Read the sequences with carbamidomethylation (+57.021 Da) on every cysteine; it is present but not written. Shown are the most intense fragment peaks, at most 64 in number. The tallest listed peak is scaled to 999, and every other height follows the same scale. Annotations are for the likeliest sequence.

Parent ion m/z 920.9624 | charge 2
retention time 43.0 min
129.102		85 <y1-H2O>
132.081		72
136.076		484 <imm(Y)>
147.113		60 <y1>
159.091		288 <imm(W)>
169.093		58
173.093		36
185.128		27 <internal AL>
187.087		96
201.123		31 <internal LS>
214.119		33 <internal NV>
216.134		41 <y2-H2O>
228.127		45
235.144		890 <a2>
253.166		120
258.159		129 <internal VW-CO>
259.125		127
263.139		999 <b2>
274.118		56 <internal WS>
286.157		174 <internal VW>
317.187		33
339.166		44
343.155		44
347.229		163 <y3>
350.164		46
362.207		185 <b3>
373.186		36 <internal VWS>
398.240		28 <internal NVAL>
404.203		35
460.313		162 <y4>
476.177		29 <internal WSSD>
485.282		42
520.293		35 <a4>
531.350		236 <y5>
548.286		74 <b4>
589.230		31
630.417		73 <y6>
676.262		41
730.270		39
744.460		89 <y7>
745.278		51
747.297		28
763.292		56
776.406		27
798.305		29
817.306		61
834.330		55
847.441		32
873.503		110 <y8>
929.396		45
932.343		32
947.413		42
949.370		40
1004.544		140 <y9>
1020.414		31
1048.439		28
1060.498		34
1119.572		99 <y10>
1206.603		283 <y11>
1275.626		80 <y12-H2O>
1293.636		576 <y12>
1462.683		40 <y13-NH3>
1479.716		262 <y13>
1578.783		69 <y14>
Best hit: YVVWSSDMENVALLSK
How sure: confident
Modifications: none | Elemental formula: C83H129N19O26S | Calculated mass: 1839.9077 Da | Error: +1.4 ppm | Intensity explained: 80% | Neutral mass: 1839.910 Da

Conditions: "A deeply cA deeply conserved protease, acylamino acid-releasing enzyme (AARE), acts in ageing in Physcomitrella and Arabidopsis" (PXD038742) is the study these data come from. Experimental condition: organism: Physcomitrella patens. The proteins were cleaved with trypsin. Data acquired on Q Exactive.